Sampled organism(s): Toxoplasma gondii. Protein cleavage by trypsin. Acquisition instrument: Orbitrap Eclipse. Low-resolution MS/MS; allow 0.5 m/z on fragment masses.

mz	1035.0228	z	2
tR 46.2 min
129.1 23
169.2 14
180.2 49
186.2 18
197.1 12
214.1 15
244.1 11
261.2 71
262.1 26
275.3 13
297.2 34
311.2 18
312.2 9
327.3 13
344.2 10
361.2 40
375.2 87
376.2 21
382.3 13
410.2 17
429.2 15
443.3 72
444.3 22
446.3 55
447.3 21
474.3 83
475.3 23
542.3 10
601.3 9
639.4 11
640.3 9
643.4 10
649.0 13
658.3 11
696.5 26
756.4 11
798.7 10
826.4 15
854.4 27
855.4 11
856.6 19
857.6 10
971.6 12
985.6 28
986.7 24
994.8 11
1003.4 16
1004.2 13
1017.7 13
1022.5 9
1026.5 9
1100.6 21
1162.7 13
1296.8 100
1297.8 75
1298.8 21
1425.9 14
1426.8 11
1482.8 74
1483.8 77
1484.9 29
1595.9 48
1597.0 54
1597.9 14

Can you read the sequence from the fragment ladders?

The precursor ion (m/z 1035.0228, charge 2+) has a neutral mass of 2068.031 Da.

y-ion ladder, read starting at the C-terminus, from H2O plus a proton (19.018):
y2 275.3: +256.3 = maybe K/Q + K/Q
y4 443.3: +168.0 = possibly A + P
y5 542.3: +99.0 = V
y6 639.4: +97.1 = P
y7 696.5: +57.1 = G
y8 856.6: +160.1 = C(+57.02)
y9 985.6: +129.0 = E
y10 1100.6: +115.0 = D
y12 1296.8: +196.2 = possibly P + V
y13 1425.9: +129.1 = E
y14 1482.8: +56.9 = G
y15 1595.9: +113.1 = L/I
Gap from the last y ion to MH+: 473.1 = a gap, left open

b series read N-terminus first; origin at a proton (1.007):
b2 261.2: +260.2 = possibly E + M, or F + L/I, or L/I + M(+15.99), or P + Y
b3 375.2: +114.0 = N
b4 474.3: +99.1 = V

Combined: [260.2]NVLGE[196.2]DEC[+57.0215]GPV[168.0][256.3]. These steps give only the mass of each gap. L is written for L/I.

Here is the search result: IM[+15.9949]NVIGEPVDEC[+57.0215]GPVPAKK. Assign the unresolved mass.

260.2 Da is IM[+15.9949], whose residues add up to 260.119.
196.2 Da is PV, whose residues add up to 196.121.
168.0 Da is PA, whose residues add up to 168.090.
256.3 Da is KK, whose residues add up to 256.190.
Its calculated mass is 2068.033 Da, and the precursor gives 2068.031.

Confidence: 99%
Annotation: 129.1 y1-H2O, 244.1 b2-NH3, 261.2 b2, 275.3 y2, 375.2 b3, 376.2 b3 isotope, 443.3 y4, 444.3 y4 isotope, 446.3 a4, 474.3 b4, 475.3 b4 isotope, 542.3 y5, 639.4 y6, 649.0 y12++, 696.5 y7, 756.4 b7-NH3, 798.7 y15++, 856.6 y8, 857.6 y8 isotope, 985.6 y9, 1100.6 y10, 1296.8 y12, 1297.8 y12 isotope, 1425.9 y13, 1426.8 y13 isotope, 1482.8 y14, 1483.8 y14 isotope, 1595.9 y15, 1597.0 y15 isotope